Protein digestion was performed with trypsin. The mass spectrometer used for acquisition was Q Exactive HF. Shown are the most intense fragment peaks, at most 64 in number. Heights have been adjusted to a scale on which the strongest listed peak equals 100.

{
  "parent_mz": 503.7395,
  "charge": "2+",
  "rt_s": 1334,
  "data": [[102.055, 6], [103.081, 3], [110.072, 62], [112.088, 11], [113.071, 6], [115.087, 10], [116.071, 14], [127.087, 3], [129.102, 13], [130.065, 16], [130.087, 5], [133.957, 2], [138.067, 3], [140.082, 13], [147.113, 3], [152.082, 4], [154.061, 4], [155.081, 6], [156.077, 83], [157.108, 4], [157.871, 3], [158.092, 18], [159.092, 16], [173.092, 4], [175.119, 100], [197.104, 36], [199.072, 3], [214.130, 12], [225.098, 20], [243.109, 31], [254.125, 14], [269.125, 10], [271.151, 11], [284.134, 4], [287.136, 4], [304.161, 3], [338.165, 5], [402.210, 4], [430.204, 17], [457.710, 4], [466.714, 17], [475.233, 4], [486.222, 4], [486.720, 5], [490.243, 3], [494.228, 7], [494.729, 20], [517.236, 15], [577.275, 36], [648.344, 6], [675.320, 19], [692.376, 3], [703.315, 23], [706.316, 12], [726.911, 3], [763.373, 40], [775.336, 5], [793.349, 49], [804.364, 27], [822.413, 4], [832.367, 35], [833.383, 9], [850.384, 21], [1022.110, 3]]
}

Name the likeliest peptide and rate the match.
GRSESWER - 0.99

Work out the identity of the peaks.
175.119 is y1+; 304.161 is y2+; 490.243 is y3+; 577.275 is y4+; 706.316 is y5+; 793.349 is y6+; 475.233 is y7++; 214.130 is b2+; 430.204 is b4+; 517.236 is b5+; 703.315 is b6+; 832.367 is b7+; 157.108 is y1-H2O+; 158.092 is y1-NH3+; 287.136 is y2-NH3+; 775.336 is y6-H2O+; 466.714 is y7-NH3++; 197.104 is b2-NH3+; 284.134 is b3-NH3+; 402.210 is a4+; 675.320 is a6+; 804.364 is a7+; 494.729 is precursor-H2O++; 102.055 is imm. E; 112.088 is imm. R-NH3; 159.092 is imm. W

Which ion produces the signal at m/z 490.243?
mz=490.243; ion=y3+; description=the last 3 residues (WER), charge 1+

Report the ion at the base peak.
m/z 175.119 is identified as y1+, representing the last residue (R), charge 1+.

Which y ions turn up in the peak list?
y1, y2, y3, y4, y5, y6 and y7.

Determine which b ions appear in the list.
b2, b4, b5, b6 and b7.